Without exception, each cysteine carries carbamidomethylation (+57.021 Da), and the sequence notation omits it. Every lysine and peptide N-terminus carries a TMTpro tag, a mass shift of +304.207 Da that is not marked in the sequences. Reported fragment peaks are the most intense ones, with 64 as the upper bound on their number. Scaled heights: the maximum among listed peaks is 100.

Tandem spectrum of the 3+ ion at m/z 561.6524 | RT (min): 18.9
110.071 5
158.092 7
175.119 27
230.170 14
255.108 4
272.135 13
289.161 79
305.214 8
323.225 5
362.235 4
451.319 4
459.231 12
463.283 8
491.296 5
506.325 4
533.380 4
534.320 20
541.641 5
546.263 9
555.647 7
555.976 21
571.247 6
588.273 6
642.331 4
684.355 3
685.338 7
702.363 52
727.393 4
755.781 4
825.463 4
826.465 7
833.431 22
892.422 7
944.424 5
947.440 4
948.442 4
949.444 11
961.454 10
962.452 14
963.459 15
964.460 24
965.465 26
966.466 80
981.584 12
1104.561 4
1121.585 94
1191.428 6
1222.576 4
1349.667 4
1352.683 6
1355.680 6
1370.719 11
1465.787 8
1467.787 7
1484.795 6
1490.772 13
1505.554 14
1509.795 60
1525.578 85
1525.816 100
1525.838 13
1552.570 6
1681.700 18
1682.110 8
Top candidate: KEDSRP(ox)GNR
Conf.: 0.60
Measured neutral mass: 1681.935 Da
Peak labels:
158.092 → y1-NH3
175.119 → y1
272.135 → y2-NH3
289.161 → y2
305.214 → whole tag
459.231 → y4
491.296 → b3 2+
555.647 → precursor-H2O 3+
555.976 → precursor-NH3 3+
684.355 → y6-H2O
685.338 → y6-NH3
702.363 → y6
981.584 → b3

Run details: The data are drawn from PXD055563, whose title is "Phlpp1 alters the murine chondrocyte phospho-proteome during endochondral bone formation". The sample is from Mus musculus. Sample conditions: material: chondrocytes; extract: total protein (unenriched); fraction: 05. Protease: trypsin. Spectrometer: Orbitrap Fusion Lumos.